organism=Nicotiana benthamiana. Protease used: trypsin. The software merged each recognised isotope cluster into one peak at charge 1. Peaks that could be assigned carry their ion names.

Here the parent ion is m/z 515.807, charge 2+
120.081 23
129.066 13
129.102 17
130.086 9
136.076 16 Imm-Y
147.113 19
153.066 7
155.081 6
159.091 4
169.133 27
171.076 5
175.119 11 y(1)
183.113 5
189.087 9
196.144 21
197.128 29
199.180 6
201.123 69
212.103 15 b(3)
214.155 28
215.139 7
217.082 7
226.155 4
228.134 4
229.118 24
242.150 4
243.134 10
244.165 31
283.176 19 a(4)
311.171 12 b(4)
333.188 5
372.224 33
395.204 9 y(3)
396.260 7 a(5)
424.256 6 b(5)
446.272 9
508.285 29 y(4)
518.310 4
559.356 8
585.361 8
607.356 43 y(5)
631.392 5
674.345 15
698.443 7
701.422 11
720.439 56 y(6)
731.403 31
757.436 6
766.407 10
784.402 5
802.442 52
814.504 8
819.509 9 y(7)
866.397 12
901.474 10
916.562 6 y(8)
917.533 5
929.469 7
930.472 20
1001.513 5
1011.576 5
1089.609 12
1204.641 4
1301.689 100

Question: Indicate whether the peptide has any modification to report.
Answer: None.

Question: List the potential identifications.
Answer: GGPVLVLYGR 99%

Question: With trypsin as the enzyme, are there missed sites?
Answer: No.

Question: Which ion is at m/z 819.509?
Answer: m/z 819.509: y(7), the last 7 residues (VLVLYGR), charge 1+.

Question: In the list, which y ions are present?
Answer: y1, y3, y4, y5, y6, y7 and y8.